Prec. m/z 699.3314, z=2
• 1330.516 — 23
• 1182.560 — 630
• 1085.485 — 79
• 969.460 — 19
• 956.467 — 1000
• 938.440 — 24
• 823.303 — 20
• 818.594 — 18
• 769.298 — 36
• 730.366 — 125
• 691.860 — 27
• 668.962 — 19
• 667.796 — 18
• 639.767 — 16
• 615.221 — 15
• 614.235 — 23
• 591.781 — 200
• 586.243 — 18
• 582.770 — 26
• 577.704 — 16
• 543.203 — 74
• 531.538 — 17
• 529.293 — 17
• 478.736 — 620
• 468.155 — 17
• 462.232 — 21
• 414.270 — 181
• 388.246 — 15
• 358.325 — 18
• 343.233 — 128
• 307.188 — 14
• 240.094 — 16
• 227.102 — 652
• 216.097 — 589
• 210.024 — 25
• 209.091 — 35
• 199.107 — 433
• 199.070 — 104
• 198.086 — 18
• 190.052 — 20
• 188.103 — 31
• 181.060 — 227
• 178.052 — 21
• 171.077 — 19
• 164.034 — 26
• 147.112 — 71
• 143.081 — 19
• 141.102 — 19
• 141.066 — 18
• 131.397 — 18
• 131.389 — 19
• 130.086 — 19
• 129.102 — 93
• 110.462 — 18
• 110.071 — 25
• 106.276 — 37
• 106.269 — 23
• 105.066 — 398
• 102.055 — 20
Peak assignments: immonium E (102.06), y1-H2O (129.10), y1-NH3 (130.09), y1 (147.11), a2 (188.10), b2-H2O (198.09), b2-NH3 (199.07), int(PE-CO) (199.11), int(PE-H2O) (209.09), b2 (216.10), int(PE) (227.10), y3 (343.23), y4 (414.27), y9++ (478.74), y5 (529.29), int(PESND) (543.20), y11++ (591.78), int(PESNDA) (614.24), y7 (730.37), y9 (956.47), y11 (1182.56)
What it could be:
* SQPEPESNDAPVK 99%
Chemical formula: C58H92N16O24 | Calculated monoisotopic mass: 1396.6470 Da | Precursor mass error: +0.9 ppm | Share of listed intensity explained: 78% | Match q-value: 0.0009 | From protein: Protein disulfide-isomerase 2 (pdi2, Q54EN4) | Location: 367-379 | Taxon: Dictyostelium discoideum | Precursor neutral mass: 1396.648 Da

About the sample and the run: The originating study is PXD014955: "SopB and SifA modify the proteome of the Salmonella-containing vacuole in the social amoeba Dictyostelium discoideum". The study's record names Dictyostelium discoideum and Salmonella enterica subsp. enterica serovar Typhimurium str. 14028S. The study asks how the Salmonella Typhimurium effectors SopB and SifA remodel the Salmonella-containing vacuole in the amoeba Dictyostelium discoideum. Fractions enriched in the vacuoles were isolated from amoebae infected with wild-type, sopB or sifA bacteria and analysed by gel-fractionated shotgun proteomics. Sample details: fraction: gel slice 2. Peptides were produced with trypsin as the protease. Which instrument and fragmentation? Q Exactive and HCD.